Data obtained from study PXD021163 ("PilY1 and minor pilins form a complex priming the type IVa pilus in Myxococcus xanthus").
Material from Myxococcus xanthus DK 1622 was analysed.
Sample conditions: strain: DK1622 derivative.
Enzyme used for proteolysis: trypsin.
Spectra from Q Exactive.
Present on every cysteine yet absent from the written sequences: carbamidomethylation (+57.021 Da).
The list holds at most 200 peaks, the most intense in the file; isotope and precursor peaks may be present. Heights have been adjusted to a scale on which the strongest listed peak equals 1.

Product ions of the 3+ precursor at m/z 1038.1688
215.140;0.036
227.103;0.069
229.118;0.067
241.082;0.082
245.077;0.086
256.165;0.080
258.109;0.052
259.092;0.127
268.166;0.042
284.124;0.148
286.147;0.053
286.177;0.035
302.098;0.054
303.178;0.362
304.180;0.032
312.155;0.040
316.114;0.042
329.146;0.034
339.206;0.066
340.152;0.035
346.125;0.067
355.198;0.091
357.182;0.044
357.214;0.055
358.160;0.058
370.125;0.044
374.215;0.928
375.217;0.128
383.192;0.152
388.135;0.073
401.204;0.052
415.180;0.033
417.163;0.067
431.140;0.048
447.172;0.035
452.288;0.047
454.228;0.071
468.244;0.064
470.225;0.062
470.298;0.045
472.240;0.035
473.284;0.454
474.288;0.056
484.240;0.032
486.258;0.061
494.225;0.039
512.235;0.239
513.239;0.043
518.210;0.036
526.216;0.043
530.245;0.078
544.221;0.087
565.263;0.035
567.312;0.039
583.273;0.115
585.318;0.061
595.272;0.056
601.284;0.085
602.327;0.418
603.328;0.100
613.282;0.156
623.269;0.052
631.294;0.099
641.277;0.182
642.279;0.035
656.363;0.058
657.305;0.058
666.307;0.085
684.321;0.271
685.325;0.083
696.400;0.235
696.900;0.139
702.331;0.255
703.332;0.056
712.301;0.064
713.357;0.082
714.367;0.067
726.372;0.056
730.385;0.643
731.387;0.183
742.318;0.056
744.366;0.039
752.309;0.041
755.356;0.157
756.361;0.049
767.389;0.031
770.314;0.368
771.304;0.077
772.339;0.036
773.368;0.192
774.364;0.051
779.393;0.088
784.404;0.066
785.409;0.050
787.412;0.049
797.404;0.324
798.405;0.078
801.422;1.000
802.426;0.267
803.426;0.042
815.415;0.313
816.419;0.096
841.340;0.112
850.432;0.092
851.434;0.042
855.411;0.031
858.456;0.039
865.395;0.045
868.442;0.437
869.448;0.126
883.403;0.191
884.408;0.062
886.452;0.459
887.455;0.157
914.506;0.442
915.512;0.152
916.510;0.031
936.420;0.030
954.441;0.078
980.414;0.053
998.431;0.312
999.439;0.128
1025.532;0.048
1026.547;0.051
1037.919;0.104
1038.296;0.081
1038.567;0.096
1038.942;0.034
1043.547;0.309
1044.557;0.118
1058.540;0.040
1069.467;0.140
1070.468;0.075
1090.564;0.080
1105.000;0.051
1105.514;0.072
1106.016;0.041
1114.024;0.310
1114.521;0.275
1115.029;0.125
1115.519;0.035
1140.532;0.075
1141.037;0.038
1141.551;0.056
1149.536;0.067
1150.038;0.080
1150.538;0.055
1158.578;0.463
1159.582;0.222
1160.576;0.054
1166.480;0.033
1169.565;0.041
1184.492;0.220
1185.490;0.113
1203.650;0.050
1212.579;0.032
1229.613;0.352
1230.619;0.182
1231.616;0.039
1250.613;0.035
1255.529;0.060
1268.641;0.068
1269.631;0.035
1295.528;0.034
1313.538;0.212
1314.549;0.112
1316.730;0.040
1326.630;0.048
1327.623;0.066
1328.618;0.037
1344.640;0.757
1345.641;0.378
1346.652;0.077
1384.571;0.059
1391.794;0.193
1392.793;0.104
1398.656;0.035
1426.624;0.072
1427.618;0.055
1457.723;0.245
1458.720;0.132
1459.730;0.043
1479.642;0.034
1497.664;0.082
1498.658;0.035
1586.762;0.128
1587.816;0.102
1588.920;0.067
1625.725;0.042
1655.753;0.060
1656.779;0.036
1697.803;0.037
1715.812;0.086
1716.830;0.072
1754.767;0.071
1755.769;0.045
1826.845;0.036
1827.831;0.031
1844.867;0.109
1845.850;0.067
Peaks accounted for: 215.140 [internal TL], 227.103 [internal PE], 229.118 [internal VE], 241.082 [internal EE-H2O], 245.077 [internal ED], 256.165 [b3], 258.109 [internal QE], 259.092 [internal EE], 268.166 [internal LAT-H2O], 284.124 [internal PEG], 286.177 [internal LAT], 302.098 [internal DAD], 303.178 [y2], 304.180 [y2+i], 316.114 [internal ADE], 329.146 [internal AQE], 339.206 [b4-H2O], 340.152 [internal VEE-H2O], 346.125 [internal TED], 357.214 [b4], 358.160 [internal VEE], 370.125 [internal EEE-H2O], 374.215 [y3], 375.217 [y3+i], 383.192 [internal PEGV], 388.135 [internal EEE], 401.204 [internal DTLA], 415.180 [internal EGVE], 417.163 [internal ATED], 431.140 [internal DADE], 447.172 [internal TEDT], 468.244 [b5-H2O], 473.284 [y4], 474.288 [y4+i], 486.258 [b5], 512.235 [internal PEGVE], 513.239 [internal PEGVE+i], 583.273 [b6-H2O], 601.284 [b6], 602.327 [y5], 603.328 [y5+i], 641.277 [internal PEGVEE], 642.279 [internal PEGVEE+i], 684.321 [b7-H2O], 685.325 [b7-H2O+i], 702.331 [b7], 703.332 [b7+i], 713.357 [y6-NH3], 714.367 [y6-NH3+i], 730.385 [y6], 731.387 [y6+i], 797.404 [b8-H2O], 798.405 [b8-H2O+i], 801.422 [y7], 802.426 [y7+i], 803.426 [y7+2i], 815.415 [b8], 816.419 [b8+i], 858.456 [a9], 868.442 [b9-H2O], 869.448 [b9-H2O+i], 886.452 [b9], 887.455 [b9+i], 914.506 [y8], 915.512 [y8+i], 916.510 [y8+2i], 1025.532 [y9-H2O], 1043.547 [y9], 1044.557 [y9+i], 1114.024 [y20^2], 1114.521 [y20^2+i], 1115.029 [y20^2+2i], 1140.532 [y21-H2O^2], 1141.037 [y21-H2O^2+i], 1149.536 [y21^2], 1150.038 [y21^2+i], 1150.538 [y21^2+2i], 1158.578 [y10], 1159.582 [y10+i], 1160.576 [y10+2i], 1169.565 [b12], 1212.579 [y11-NH3], 1229.613 [y11], 1230.619 [y11+i], 1231.616 [y11+2i], 1268.641 [b13], 1326.630 [y12-H2O], 1327.623 [y12-NH3], 1328.618 [y12-NH3+i], 1344.640 [y12], 1345.641 [y12+i], 1346.652 [y12+2i], 1457.723 [y13], 1458.720 [y13+i], 1459.730 [y13+2i], 1586.762 [y14], 1655.753 [b16], 1697.803 [y15-H2O], 1715.812 [y15], 1826.845 [y16-H2O], 1844.867 [y16]
Rank 1: ALATEDTLAPEGVEEEIDADELAQEVAQR (almost certain, 99%)
PTMs: none
Mass error: +3.7 ppm
Matched intensity: 68%
Cleavages seen: 23 of 28
Protein match: ParBC domain-containing protein (padC, Q1D3H3)
Organism: Myxococcus xanthus
Precursor neutral mass: 3111.485 Da
Stretches of unproven order: A1-A3, P10-G12, Q28-R29